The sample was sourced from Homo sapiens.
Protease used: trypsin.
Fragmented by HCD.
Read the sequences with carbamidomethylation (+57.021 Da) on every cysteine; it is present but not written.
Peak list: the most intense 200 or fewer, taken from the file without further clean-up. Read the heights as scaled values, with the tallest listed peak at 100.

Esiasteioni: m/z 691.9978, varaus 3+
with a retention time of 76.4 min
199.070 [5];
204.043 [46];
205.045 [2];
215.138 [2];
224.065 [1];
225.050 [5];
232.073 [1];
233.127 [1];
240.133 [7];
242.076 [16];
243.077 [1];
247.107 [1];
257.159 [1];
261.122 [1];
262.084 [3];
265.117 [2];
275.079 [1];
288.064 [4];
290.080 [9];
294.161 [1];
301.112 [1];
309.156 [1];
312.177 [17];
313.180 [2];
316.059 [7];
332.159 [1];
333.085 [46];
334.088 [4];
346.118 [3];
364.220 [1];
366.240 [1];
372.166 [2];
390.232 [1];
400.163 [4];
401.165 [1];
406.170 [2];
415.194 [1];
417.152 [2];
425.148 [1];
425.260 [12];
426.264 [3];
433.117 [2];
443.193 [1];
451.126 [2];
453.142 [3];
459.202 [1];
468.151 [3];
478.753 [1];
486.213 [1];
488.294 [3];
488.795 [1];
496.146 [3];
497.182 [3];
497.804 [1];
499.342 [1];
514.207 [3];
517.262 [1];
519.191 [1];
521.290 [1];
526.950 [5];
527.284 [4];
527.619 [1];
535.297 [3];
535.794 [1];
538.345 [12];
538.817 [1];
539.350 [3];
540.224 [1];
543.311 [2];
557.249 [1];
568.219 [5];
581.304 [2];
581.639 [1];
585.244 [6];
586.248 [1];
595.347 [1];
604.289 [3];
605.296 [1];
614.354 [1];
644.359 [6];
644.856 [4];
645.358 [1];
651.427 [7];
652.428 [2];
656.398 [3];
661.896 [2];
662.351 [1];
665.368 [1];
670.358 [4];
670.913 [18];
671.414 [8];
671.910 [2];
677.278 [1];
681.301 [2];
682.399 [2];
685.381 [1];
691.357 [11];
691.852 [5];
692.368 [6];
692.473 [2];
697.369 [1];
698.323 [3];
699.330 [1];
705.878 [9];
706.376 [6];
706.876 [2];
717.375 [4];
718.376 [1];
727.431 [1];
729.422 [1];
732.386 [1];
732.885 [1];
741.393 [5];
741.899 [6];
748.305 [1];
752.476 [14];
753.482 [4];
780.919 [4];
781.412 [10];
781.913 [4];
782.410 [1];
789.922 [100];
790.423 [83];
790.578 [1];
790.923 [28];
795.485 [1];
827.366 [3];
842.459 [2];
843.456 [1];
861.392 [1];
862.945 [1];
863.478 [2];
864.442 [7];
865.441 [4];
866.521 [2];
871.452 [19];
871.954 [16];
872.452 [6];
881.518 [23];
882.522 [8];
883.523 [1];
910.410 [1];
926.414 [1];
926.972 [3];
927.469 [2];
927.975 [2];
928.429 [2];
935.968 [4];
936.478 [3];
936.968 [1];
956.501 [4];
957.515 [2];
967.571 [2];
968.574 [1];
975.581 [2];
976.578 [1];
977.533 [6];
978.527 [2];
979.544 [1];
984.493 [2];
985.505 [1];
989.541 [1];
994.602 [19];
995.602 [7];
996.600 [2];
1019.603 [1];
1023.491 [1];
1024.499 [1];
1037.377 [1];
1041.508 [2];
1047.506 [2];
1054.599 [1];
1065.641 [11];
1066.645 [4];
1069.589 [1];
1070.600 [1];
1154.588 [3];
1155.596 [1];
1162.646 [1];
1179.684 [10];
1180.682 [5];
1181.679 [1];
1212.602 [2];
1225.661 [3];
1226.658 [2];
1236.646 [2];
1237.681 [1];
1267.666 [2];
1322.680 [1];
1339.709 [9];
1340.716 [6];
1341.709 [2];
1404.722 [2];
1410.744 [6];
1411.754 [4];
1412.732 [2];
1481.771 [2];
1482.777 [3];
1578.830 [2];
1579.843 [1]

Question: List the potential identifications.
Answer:
1) (+43.01)-CEYPAACNALETLLIHR: 99%

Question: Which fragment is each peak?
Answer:
789.922 y_14^2
790.423 y_14^2 M+1
204.043 b_1
333.085 b_2
790.923 y_14^2 M+2
881.518 y_7
994.602 y_8
871.452 y_15^2
312.177 y_2
871.954 y_15^2 M+1
752.476 y_6
425.260 y_3
538.345 y_4
1065.641 y_9
1179.684 y_10
781.412 y_14-17^2
1339.709 y_11
705.878 y_12^2
882.522 y_7 M+1
651.427 y_5
995.602 y_8 M+1
240.133 int(PAA)
706.376 y_12^2 M+1
1410.744 y_12
585.244 int(PAACNA)
872.452 y_15^2 M+2
741.899 y_13^2 M+1
1340.716 y_11 M+1
1180.682 y_10 M+1
741.393 y_13^2
526.950 y_14^3
780.919 y_14-18^2
781.913 y_14-17^2 M+1
1066.645 y_9 M+1
753.482 y_6 M+1
400.163 int(PAAC)
527.284 y_14^3 M+1
1411.754 y_12 M+1
334.088 b_2 M+1
670.358 y_11^2
935.968 y_16^2
468.151 a_3
936.478 y_16^2 M+1
1482.777 y_13 M+1
346.118 int(ACN)
539.350 y_4 M+1
514.207 int(PAACN)
426.264 y_3 M+1
926.972 y_16-18^2
496.146 b_3
1481.771 y_13
205.045 b_1 M+1
927.469 y_16-18^2 M+1
417.152 int(AACN)
1341.709 y_11 M+2
927.975 y_16-18^2 M+2
313.180 y_2 M+1
581.304 y_15^3
652.428 y_5 M+1
1578.830 y_14
706.876 y_12^2 M+2
215.138 int(TL)
996.600 y_8 M+2
1322.680 y_11-17
883.523 y_7 M+2
232.073 int(AC)
1162.646 y_10-17
332.159 int(YPA)
782.410 y_14-17^2 M+2
697.369 y_12-17^2
527.619 y_14^3 M+2
862.945 y_15-17^2
401.165 int(PAAC) M+1
581.639 y_15^3 M+1
459.202 int(CNAL)
275.079 int(CN)
497.804 y_8^2
732.885 y_13-17^2
1579.843 y_14 M+1
586.248 int(PAACNA) M+1
732.386 y_13-18^2
233.127 int(YP-28)
261.122 int(YP)
1181.679 y_10 M+2